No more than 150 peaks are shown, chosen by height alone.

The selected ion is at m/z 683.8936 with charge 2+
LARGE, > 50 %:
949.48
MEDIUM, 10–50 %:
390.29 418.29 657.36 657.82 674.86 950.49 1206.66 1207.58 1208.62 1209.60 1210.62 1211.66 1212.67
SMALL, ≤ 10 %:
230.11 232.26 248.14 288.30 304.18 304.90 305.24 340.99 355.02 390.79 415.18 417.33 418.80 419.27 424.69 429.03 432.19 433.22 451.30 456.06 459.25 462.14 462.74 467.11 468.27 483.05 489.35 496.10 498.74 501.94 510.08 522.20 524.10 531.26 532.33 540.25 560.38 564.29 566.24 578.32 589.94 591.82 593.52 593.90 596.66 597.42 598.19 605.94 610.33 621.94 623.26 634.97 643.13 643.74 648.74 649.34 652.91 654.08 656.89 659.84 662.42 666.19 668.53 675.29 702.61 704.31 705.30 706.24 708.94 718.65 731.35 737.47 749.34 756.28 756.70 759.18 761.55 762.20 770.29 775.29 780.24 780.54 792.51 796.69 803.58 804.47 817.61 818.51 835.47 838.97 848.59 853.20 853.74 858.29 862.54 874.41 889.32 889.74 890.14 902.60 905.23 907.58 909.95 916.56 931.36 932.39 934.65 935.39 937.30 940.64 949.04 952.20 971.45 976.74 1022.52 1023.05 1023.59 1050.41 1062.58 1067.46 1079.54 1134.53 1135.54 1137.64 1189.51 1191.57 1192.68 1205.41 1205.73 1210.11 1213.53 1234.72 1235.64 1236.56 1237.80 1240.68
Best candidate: (tmtpro)-LPFSWSGIR
Certainty: 99%
Modifications: a TMTpro tag on the N-terminus; Formula: C59[13C]7H100N14[15N]2O15; Monoisotopic mass: 1365.7730 Da; Share of listed intensity explained: 32%; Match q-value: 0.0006
Marked peaks:
y4	432.19
y6 +SW	705.30
y8 +PF	949.48
b1 +(tmtpro)-L	418.29
b3 +PF	662.42
b4 +S	749.34
b6 +WS	1022.52
b7 +G	1079.54
b8 +I	1192.68
b4-H2O	731.35
a1	390.29
prec-H2O++	674.86
y6 isotope	706.24
y8 isotope	950.49

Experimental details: The specimen is from Streptomyces formicae. The sample: material: whole-cell biomass; medium: SFM agar; time: 5 days growth. The digestion used trypsin. The measurements used Orbitrap Eclipse as the mass spectrometer and CID for fragmentation. Fragment m/z values are accurate only to about 0.5.